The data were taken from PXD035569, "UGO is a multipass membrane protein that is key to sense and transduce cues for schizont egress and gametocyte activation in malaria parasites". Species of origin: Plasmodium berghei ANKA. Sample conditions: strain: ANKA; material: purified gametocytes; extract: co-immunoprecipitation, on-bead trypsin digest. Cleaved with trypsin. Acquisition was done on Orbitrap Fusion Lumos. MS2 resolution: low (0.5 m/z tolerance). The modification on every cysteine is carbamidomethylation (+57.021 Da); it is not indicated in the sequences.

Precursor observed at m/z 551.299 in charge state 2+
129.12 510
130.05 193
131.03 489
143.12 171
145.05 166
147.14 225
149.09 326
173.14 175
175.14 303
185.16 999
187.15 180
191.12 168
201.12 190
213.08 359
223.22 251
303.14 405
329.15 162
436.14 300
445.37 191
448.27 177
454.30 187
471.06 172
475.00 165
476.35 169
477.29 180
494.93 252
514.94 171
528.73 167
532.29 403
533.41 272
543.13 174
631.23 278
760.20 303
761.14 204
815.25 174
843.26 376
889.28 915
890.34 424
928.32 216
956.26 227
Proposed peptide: LVEEVNDKR
Estimated probability: 99%
Modified residues: none
Calculated monoisotopic mass: 1100.5826 Da
Matched intensity: 44%
Bonds covered: 7 of 8
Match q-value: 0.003
Protein: Rhoptry-associated protein 2/3 (PBANKA_1101400, A0A509AK46)
Protein positions: 192-200
Protein's organism: Plasmodium berghei
Stretches of unproven order: N6-D7
Marked peaks: 175.14: y1+, 185.16: a2+, 213.08: b2+, 303.14: y2+, 445.37: y7++, 471.06: b4+, 494.93: y8++, 532.29: y4+, 631.23: y5+, 760.20: y6+, 889.28: y7+, 890.34: y7+ 13C